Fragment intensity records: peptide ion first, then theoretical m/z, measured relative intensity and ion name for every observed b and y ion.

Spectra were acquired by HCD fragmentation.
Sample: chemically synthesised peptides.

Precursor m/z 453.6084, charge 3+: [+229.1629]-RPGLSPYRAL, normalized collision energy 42
132.102 24 y1
193.639 16 b1²⁺
203.139 9 y2
270.676 10 b3²⁺
310.182 19 y5²⁺
327.218 15 b4²⁺
359.240 10 y3
370.734 100 b5²⁺
386.271 6 b1
419.261 11 b6²⁺
500.793 27 b7²⁺
522.303 35 y4
540.346 3 b3
619.356 73 y5
653.430 2 b4
706.388 32 y6
740.462 4 b5
819.472 5 y7
876.494 8 y8
973.547 15 y9

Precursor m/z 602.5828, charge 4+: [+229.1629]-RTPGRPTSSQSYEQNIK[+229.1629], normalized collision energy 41
376.276 100 y1
386.271 10 b1
399.251 2 b5²⁺
433.244 9 b10³⁺
462.255 12 b11³⁺
487.319 1 b2
489.360 30 y2
516.609 2 b12³⁺
559.623 5 b13³⁺
585.333 7 b9²⁺
602.310 1 b14³⁺
603.403 29 y3
649.362 14 b10²⁺
692.878 21 b11²⁺
731.461 7 y4
757.388 1 y11²⁺
774.410 9 b12²⁺
797.494 2 b5
838.931 13 b13²⁺
860.504 3 y5
902.961 3 b14²⁺
959.982 2 b15²⁺

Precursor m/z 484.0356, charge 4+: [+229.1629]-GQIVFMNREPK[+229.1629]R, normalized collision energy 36
175.119 63 y1
287.192 7 b1
315.218 78 y3²⁺
379.740 2 y4²⁺
415.250 100 b2
436.247 7 y8³⁺
469.269 12 y9³⁺
506.964 2 y10³⁺
514.812 7 y6²⁺
528.334 85 b3
549.650 2 y11³⁺
580.332 15 y7²⁺
587.008 32 b11³⁺
588.331 22 b8²⁺
627.403 22 b4
629.430 7 y3
652.853 24 b9²⁺
653.866 46 y8²⁺
703.400 12 y9²⁺
759.942 5 y10²⁺
774.471 7 b5

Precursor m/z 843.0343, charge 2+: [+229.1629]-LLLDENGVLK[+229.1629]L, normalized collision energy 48
343.254 100 b1
456.338 47 b2
489.360 21 y2
569.422 11 b3
602.444 12 y3
684.449 29 b4
701.512 2 y4
758.534 3 y5
813.492 7 b5
872.577 1 y6
927.535 6 b6
984.556 9 b7
1001.619 1 y7
1083.625 3 b8

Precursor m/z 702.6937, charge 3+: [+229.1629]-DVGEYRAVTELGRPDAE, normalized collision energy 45
148.060 21 y1
219.098 11 y2
334.124 5 y3
345.197 78 b1
431.177 36 y4
444.266 29 b2
475.251 19 b6²⁺
501.287 44 b3
510.769 4 b7²⁺
560.303 3 b8²⁺
587.278 2 y5
610.827 7 b9²⁺
630.330 100 b4
644.300 11 y6
657.344 1 y12²⁺
675.349 28 b10²⁺
731.891 4 b11²⁺
738.876 9 y13²⁺
757.384 20 y7
760.401 9 b12²⁺
793.393 13 b5
831.908 2 y15²⁺
881.442 7 y16²⁺
886.427 7 y8
987.474 17 y9
1086.543 7 y10
1157.580 10 y11

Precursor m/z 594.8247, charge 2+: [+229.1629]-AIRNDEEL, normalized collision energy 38
132.102 8 y1
301.207 8 b1
342.721 5 b4²⁺
400.235 100 b5²⁺
414.291 13 b2
464.756 24 b6²⁺
529.277 28 b7²⁺
775.358 4 y6
799.462 2 b5
888.442 4 y7

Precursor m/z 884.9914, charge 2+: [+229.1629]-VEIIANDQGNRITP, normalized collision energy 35
116.071 5 y1
217.118 11 y2
329.239 54 b1
458.281 100 b2
486.303 5 y4
571.365 73 b3
657.368 8 y6
684.449 54 b4
720.394 41 b11²⁺
755.486 30 b5
776.936 14 b12²⁺
785.426 97 y7
827.460 41 b13²⁺
869.529 11 b6
900.453 8 y8
984.556 57 b7
1014.496 14 y9
1085.533 32 y10
1112.615 11 b8
1198.617 24 y11
1311.702 22 y12
1440.744 27 y13

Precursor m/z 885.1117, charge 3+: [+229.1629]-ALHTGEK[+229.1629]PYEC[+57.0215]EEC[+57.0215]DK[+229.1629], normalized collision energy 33
301.207 50 b1
376.276 100 y1
414.291 50 b2
551.350 33 b3
598.364 83 b7²⁺
651.333 17 y3
728.422 17 b9²⁺
780.376 17 y4
792.943 33 b10²⁺
838.462 17 b6
908.437 33 y10²⁺
909.419 17 y5
937.480 17 b12²⁺
1001.469 33 y12²⁺
1002.001 33 b13²⁺
1051.992 50 y13²⁺
1069.449 17 y6
1120.522 33 y14²⁺
1139.530 33 b15²⁺
1177.064 17 y15²⁺
1458.608 17 y9

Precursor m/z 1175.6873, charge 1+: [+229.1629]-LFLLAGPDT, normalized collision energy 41
332.145 2 y3
343.254 71 b1
490.323 100 b2
603.407 50 b3
716.491 12 b4
787.528 2 b5

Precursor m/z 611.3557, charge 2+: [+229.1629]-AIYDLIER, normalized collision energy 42
175.119 85 y1
301.207 43 b1
304.162 10 y2
414.291 29 b2
417.246 6 y3
530.330 63 y4
577.355 10 b3
645.357 5 y5
692.382 100 b4
805.466 27 b5
808.420 7 y6
918.550 4 b6
921.504 6 y7
1047.592 5 b7

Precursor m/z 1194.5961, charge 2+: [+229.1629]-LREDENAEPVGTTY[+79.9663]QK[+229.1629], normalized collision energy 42
343.254 18 b1
376.276 78 y1
499.355 29 b2
504.334 27 y2
628.398 17 b3
743.425 100 b4
747.364 11 y3
848.412 12 y4
872.468 27 b5
949.459 9 y5
986.510 24 b6
1006.481 14 y6
1057.548 18 b7
1186.590 52 b8
1202.602 29 y8